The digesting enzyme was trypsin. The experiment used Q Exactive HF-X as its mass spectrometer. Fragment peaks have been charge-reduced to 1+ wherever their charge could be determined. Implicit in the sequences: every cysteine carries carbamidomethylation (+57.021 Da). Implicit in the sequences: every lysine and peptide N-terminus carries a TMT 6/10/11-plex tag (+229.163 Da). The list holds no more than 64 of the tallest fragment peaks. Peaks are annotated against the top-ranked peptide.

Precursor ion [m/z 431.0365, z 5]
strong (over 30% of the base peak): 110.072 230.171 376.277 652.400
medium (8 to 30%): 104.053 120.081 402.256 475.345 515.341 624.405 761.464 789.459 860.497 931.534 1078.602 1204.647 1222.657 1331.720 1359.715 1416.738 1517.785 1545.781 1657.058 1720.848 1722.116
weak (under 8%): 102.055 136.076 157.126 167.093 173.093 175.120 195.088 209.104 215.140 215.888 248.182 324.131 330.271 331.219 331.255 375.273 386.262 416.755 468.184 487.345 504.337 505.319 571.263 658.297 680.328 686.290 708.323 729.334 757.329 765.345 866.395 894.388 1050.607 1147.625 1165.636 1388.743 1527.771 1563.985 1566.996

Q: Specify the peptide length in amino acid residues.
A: 16 residues.

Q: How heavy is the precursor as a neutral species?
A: Subtract 1.00728 from the m/z and multiply the result by 5: 2150.146 Da.

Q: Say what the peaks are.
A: imm(E) 102.055 | imm(M) 104.053 | imm(H) 110.072 | imm(F) 120.081 | internal GH-CO 167.093 | internal GH 195.088 | internal HA 209.104 | whole tag 230.171 | internal HGE 324.131 | b1 331.219 | y1 376.277 | b2 402.256 | y2 475.345 | a3 487.345 | b3 515.341 | a4 624.405 | b4 652.400 | a5 761.464 | b5 789.459 | b6 860.497 | b7 931.534 | a8 1050.607 | b8 1078.602 | b9-H2O 1147.625 | b9 1165.636 | b10-H2O 1204.647 | b10 1222.657 | a11 1331.720 | b11 1359.715 | a12 1388.743 | b12 1416.738 | a13 1517.785 | b13-H2O 1527.771 | b13 1545.781

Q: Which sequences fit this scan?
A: TALHHAAFSGHGEMVK [very high]

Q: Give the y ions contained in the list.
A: y1 and y2.

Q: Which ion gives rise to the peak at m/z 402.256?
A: The ion at m/z 402.256 is b2, corresponding to the first 2 residues (TA), charge 1+.